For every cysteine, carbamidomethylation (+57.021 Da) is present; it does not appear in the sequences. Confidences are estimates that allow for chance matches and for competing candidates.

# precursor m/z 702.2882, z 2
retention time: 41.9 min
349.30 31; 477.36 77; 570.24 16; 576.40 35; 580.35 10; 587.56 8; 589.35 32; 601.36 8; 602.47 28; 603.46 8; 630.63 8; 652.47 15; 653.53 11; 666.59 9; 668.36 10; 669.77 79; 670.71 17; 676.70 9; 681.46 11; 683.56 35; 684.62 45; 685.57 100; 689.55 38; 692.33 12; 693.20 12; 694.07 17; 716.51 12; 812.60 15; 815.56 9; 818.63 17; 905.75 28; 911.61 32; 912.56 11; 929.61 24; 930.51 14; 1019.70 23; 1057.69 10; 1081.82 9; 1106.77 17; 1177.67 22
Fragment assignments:
601.36 y_4
716.51 y_5 +D
815.56 y_6 +V
602.47 y_9^2+ +CLD
589.35 b_5
Putative peptide: AECLDVDECHR (very high, 99%)
Chemical formula: C54H86N18O22S2 | Precursor error: +0.9 ppm | Share of listed intensity explained: 10% | Bonds covered: 4 of 10 | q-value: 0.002 | Source protein: Latent-transforming growth factor beta-binding protein 4 (LTBP4, Q8N2S1) | Precursor neutral mass: 1402.562 Da

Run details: This one is from Homo sapiens. 100 µg protein extract separated on 10% SDS-PAGE; each lane cut into 22 bands, in-gel trypsin digestion; label-free LC-MS/MS on LTQ or LTQ Orbitrap Velos. Recorded for this sample: material: carotid atherosclerotic plaque tissue; clinical group: carotid atherosclerosis; method: SDS-PAGE in-gel tryptic digest, label-free LC-MS/MS; fraction: gel band 2. Digestion: trypsin. Peptide fragmentation: CID. MS2 resolution: low (0.5 m/z tolerance).